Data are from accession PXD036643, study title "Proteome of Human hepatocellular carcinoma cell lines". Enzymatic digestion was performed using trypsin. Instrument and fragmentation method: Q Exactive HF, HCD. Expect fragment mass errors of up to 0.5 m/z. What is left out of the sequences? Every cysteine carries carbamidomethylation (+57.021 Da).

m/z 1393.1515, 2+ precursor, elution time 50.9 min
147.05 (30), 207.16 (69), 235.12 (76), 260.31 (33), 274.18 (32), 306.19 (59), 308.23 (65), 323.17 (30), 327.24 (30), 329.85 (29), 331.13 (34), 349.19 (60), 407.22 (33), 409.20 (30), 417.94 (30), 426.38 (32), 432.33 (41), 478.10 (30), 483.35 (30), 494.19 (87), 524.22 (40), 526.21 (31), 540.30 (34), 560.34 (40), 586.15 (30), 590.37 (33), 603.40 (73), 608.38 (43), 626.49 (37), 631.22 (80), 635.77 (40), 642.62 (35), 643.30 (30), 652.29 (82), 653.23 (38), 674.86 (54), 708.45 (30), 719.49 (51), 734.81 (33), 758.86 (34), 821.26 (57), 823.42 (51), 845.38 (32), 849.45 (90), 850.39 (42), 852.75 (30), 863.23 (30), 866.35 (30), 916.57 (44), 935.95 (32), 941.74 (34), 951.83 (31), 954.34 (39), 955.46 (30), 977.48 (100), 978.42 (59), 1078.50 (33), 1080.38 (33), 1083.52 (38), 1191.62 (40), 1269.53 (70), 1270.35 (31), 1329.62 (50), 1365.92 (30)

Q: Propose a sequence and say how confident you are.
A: HSTPHAAFQPNSQIGEEMSQNSFIK
Reliability: almost certain

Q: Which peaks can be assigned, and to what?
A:
  977.48 b9
  849.45 b8
  494.19 y4
  631.22 b6
  1269.53 y11
  978.42 b9 M+1
  823.42 y7
  608.38 y5
  850.39 b8 M+1
  560.34 b5
  954.34 y8
  1083.52 y9
  407.22 y3
  260.31 y2
  1270.35 y11 M+1
  955.46 y8 M+1
  147.05 y1

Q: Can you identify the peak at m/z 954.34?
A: That peak, m/z 954.34, is y8: the last 8 residues (MSQNSFIK), charge 1+.

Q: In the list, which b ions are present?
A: b5, b6, b8 and b9.

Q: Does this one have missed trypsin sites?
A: Missed cleavages: none.

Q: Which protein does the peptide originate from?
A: Apoptotic chromatin condensation inducer in the nucleus (ACIN1, Q9UKV3), residues 114 to 138.